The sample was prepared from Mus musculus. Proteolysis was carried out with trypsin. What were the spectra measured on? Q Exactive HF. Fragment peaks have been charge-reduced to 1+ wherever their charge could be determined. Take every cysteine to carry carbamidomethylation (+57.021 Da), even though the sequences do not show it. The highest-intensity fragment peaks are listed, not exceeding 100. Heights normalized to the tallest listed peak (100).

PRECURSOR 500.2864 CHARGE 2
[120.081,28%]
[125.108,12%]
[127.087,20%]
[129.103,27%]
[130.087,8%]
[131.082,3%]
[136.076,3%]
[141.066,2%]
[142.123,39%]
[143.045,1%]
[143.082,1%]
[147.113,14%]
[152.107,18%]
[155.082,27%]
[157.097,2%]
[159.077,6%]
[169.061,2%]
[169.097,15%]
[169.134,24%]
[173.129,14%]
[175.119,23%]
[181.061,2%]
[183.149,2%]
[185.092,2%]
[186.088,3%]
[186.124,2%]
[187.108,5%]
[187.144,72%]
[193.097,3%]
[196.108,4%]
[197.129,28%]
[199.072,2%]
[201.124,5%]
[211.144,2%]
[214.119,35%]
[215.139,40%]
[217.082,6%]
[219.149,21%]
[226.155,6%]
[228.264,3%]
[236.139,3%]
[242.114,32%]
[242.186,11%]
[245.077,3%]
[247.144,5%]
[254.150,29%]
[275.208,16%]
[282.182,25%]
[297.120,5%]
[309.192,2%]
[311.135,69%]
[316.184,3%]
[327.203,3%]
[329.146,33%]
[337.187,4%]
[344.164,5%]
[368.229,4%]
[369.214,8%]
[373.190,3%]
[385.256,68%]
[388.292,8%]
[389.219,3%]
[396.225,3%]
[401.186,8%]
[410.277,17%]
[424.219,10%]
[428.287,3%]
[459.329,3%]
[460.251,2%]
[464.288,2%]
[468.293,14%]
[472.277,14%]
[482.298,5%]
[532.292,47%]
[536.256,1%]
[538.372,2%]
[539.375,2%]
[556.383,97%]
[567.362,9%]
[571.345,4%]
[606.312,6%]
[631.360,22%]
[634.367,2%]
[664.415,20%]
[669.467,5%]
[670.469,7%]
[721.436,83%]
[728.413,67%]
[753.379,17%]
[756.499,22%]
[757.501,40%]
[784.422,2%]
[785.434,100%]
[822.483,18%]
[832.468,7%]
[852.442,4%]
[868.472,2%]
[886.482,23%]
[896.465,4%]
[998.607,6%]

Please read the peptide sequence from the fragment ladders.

Charge 2+ and m/z 500.2864 put the neutral mass of the precursor at 998.558 Da.

y ions: C-terminus first, starting mass water plus a proton (19.018):
y1 175.119: +156.101 = R
y3 385.256: +210.137 = perhaps L/I + P (order unknown)
y4 532.292: +147.036 = M(+15.99)
y5 631.360: +99.068 = V
y6 728.413: +97.053 = P
y7 785.434: +57.021 = G
y8 886.482: +101.048 = T
MH+ minus the last y ion: 113.08 = L/I

b ladder, read from the N-terminal end, beginning with a proton (1.007):
b2 215.139: +214.132 = perhaps L/I + T (order unknown)
b4 369.214: +154.075 = perhaps G + P (order unknown)

That gives LTGPVM(+15.99)<210.137>R; these steps do not settle the rest. L stands for leucine or isoleucine, which have the same mass.

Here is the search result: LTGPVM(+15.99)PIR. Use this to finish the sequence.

Gap 210.137 -> PI (210.137)
The whole peptide comes to 998.558 Da, against 998.558 measured.

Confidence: confident, 99%
Peak annotations: y1 175.12; a2 187.14; b2-H2O 197.13; b2 215.14; b3-H2O 254.15; y5++ 316.18; PVM(+15.99) internal 344.16; y3-NH3 368.23; b4 369.21; y3 385.26; GPVM(+15.99) internal 401.19; y4-CH4SO 468.29; y4 532.29; y5-CH4SO 567.36; y5 631.36; y6-CH4SO 664.42; y7-CH4SO 721.44; y6 728.41; y7 785.43; y8-CH4SO 822.48; y8-H2O 868.47; y8 886.48